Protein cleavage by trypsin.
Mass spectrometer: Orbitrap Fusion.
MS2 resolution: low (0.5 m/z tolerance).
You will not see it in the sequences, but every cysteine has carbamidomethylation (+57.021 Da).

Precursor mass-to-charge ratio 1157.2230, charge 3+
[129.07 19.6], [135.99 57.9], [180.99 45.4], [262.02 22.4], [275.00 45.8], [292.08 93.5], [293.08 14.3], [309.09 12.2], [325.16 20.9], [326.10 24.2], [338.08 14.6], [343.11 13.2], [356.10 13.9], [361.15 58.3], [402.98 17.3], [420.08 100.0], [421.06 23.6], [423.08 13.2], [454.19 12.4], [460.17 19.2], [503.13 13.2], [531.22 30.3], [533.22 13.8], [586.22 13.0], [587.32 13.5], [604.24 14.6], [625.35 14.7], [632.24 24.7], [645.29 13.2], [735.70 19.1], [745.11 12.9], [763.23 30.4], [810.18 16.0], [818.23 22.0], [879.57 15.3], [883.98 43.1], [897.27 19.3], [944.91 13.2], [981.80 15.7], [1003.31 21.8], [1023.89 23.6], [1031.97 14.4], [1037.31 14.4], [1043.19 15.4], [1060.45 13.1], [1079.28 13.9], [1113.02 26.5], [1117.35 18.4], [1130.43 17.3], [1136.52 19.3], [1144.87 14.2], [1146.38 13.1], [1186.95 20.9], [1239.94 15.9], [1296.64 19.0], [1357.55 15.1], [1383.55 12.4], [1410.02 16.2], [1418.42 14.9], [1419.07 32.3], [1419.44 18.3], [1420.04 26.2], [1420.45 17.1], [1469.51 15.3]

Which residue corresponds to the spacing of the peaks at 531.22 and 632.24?
Observed difference: 101.02. Matching residue: threonine (T). Residue mass: 101.05.

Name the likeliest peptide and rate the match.
YQQITPEEFTINPDRPEDYEQLMTAVVDK (99%)

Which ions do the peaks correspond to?
262.02,y(2)
361.15,y(3)
180.99,y(3)++
460.17,y(4)
531.22,y(5)
632.24,y(6)
763.23,y(7)
1296.64,y(11)
897.27,y(15)++
1003.31,y(17)++
1060.45,y(18)++
1117.35,y(19)++
1419.07,y(24)++
292.08,b(2)
420.08,b(3)
533.22,b(4)
1136.52,b(9)
1419.44,b(23)++
129.07,y(1)-H2O
343.11,y(3)-H2O
275.00,b(2)-NH3
402.98,b(3)-NH3
135.99,immonium Y
421.06,b(3) M+1